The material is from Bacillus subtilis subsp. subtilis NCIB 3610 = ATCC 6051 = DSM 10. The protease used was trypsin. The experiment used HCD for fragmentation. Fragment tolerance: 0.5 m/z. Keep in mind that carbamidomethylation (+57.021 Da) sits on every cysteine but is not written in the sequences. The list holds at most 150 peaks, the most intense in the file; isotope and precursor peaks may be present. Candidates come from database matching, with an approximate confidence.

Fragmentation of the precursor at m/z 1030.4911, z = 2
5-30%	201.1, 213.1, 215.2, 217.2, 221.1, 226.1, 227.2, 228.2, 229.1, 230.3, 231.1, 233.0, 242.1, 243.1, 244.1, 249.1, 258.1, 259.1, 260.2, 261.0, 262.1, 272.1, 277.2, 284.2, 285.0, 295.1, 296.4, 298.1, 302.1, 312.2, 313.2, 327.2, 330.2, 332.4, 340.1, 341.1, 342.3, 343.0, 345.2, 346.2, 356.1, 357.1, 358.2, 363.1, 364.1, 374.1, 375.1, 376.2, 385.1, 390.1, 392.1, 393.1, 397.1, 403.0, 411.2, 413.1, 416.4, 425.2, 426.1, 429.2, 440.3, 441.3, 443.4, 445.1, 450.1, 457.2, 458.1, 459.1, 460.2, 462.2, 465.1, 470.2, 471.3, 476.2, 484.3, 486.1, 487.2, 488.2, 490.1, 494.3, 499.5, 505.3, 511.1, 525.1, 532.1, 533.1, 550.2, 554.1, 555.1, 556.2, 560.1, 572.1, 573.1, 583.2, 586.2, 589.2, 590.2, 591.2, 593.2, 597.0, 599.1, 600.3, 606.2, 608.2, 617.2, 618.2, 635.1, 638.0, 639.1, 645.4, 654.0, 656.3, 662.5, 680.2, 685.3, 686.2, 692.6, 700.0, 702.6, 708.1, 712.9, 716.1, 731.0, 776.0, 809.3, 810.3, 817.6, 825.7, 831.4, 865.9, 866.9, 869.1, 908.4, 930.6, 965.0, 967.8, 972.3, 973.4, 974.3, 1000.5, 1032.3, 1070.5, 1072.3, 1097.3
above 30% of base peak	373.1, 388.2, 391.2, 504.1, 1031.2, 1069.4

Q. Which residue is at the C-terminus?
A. K (lysine).

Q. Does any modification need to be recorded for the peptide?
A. The answer is no.

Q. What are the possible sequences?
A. EFNLILTCPYESMVTDK (99%)

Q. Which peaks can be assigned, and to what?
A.
mz,ion
391.2,b3
373.1,b3-H2O
504.1,b4
1069.4,y9
363.1,y3 or a3
486.1,b4-H2O
262.1,y2
680.2,y6
476.2,a4
249.1,a2
617.2,b5
392.1,b3 13C
505.3,b4 13C
259.1,b2-H2O
600.3,b5-NH3
593.2,y5
972.3,y8
462.2,y4
809.3,y7
831.4,b7
589.2,a5
445.1,y4-NH3

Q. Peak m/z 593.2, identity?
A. It is y5 at m/z 593.2: the last 5 residues (MVTDK), charge 1+.

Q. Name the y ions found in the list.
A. y2, y4, y5, y6, y7, y8 and y9.

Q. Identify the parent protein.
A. Actin-like segregation protein (alfA, S5DTP8), residues 103 to 119.